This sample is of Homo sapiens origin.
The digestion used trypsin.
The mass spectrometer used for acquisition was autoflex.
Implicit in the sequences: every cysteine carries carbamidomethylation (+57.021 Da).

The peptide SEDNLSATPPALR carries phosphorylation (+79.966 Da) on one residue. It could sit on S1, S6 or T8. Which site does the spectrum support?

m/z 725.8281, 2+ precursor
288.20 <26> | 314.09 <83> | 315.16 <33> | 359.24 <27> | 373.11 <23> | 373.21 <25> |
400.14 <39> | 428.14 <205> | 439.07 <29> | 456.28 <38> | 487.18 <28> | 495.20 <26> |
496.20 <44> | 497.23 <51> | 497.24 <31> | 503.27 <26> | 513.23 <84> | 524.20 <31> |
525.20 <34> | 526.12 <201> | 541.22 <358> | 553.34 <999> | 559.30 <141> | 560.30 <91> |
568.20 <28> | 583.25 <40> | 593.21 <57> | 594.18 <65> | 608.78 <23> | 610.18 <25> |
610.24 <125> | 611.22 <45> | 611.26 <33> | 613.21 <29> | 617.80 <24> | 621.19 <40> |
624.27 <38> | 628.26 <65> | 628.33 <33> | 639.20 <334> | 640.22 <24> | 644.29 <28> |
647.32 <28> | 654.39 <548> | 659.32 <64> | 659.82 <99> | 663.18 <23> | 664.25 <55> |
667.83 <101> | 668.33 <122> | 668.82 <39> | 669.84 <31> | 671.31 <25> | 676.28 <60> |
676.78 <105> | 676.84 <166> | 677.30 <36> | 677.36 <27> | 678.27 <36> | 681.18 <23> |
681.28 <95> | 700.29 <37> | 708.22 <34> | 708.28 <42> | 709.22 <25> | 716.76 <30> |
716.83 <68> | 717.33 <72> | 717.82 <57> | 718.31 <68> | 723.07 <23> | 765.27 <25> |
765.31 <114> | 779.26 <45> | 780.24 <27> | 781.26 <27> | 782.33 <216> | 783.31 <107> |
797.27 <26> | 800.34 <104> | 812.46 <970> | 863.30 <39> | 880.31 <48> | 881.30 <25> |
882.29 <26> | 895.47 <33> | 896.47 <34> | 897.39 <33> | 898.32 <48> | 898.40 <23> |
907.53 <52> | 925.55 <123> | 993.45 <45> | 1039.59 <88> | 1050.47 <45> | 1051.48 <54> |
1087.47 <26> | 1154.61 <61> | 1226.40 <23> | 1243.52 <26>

S1 fits b4 at 526.12, b5 at 639.20 and y8 at 812.46; the alternative, S6, fails to. It is S1, and not T8, that fits b5 at 639.20, y6 at 654.39 and y8 at 812.46. S1 carries the modification: S(+79.97)EDNLSATPPALR.

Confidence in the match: 0.99
Assigned peaks: 314.09 b3-H3PO4 | 315.16 internal NLS | 359.24 y3 | 373.21 internal LSAT | 428.14 b4-H3PO4 | 526.12 b4 | 541.22 b5-H3PO4 | 553.34 y5 | 621.19 b5-H2O | 628.26 b6-H3PO4 | 639.20 b5 | 654.39 y6 | 676.84 parent-H3PO4++ | 708.22 b6-H2O | 716.83 parent-H2O++ | 717.33 parent-NH3++ | 779.26 b7-H2O | 780.24 b7-NH3 | 797.27 b7 | 800.34 b8-H3PO4 | 812.46 y8 | 880.31 b8-H2O | 881.30 b8-NH3 | 897.39 b9-H3PO4 | 898.32 b8 | 907.53 y9-H2O | 925.55 y9 | 1039.59 y10 | 1154.61 y11